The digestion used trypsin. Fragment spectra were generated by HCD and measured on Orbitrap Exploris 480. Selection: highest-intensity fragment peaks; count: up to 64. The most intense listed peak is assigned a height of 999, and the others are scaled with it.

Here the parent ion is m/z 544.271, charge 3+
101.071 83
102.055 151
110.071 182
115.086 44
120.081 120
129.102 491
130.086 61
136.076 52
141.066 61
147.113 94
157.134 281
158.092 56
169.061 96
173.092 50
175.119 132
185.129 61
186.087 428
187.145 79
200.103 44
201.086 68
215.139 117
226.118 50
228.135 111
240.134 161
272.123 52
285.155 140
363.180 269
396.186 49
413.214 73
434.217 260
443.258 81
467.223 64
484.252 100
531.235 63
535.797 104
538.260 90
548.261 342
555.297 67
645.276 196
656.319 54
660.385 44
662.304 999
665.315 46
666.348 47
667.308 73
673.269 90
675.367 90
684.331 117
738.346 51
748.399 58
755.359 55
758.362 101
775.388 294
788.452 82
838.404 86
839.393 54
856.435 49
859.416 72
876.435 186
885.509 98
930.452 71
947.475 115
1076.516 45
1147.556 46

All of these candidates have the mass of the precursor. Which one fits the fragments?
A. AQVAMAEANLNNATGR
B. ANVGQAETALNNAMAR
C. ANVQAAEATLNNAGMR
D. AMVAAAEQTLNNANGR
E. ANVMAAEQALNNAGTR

C
Looking at matched b and y ions, we get 2 for A, 3 for B, 15 for C, 1 for D and 3 for E.

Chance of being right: 99%
Peak annotations:
662.30 y6
186.09 b2
548.26 y5
775.39 y7
363.18 y3
434.22 y4
645.28 y6-NH3
876.44 y8
102.06 Imm-E
285.16 b3
175.12 y1
215.14 int TL
684.33 b7
947.48 y9
228.14 int VQ
758.36 y7-NH3
484.25 b5
169.06 b2-NH3
838.40 b9-H2O
101.07 Imm-Q
187.15 int TL-CO
667.31 b7-NH3
413.21 b4
859.42 y8-NH3
930.45 y9-NH3
201.09 int AE
467.22 b5-NH3
531.24 y5-NH3
158.09 a2
839.39 b9-NH3
272.12 int AAE
738.35 b8-NH3
173.09 int AT
396.19 b4-NH3
1147.56 y11
665.32 y13-NH3^2
1076.52 y10
200.10 int QA